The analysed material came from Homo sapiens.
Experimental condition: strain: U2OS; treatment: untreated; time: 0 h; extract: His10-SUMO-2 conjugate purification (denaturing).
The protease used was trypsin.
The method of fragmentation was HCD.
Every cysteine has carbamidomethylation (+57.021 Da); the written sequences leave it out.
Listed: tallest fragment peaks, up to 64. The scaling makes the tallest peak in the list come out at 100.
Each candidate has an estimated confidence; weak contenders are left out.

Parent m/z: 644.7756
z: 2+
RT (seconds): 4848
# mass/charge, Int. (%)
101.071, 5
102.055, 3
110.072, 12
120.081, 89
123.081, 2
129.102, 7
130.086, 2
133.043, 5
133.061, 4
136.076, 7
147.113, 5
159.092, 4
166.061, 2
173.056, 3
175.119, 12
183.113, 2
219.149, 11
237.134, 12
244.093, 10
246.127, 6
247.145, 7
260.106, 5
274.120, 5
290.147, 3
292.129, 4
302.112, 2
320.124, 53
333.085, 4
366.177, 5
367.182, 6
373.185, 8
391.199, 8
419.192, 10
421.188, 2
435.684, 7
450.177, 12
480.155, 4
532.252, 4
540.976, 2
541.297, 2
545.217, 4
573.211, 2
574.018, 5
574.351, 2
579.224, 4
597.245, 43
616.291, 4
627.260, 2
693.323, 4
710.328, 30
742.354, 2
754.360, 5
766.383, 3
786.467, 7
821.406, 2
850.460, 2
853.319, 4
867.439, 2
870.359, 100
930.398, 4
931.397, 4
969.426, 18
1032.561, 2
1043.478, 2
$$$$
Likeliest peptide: GDFVCIFCDR, 0.99
Modifications: only the fixed ones
Calculated monoisotopic mass: 1287.5376 Da
Precursor mass error: -0.8 ppm
Matched intensity: 72%
Bonds covered: 8 of 9
Source protein: RE1-silencing transcription factor (REST, Q13127)
Species: Homo sapiens
Residues the ladder does not order: G1-D2
Peak identities: 120.08 -> immonium F, 133.04 -> immonium C(cam), 173.06 -> b2+, 175.12 -> y1+, 219.15 -> internal-FV-CO, 246.13 -> internal-CI-CO, 247.15 -> internal-FV, 260.11 -> internal-VC, 274.12 -> internal-CI, 290.15 -> y2+, 292.13 -> a3+, 302.11 -> b3-H2O+, 320.12 -> b3+, 391.20 -> a4+, 419.19 -> b4+, 421.19 -> internal-CIF, 435.68 -> y6++, 450.18 -> y3+, 579.22 -> b5+, 597.25 -> y4+, 710.33 -> y5+, 870.36 -> y6+, 969.43 -> y7+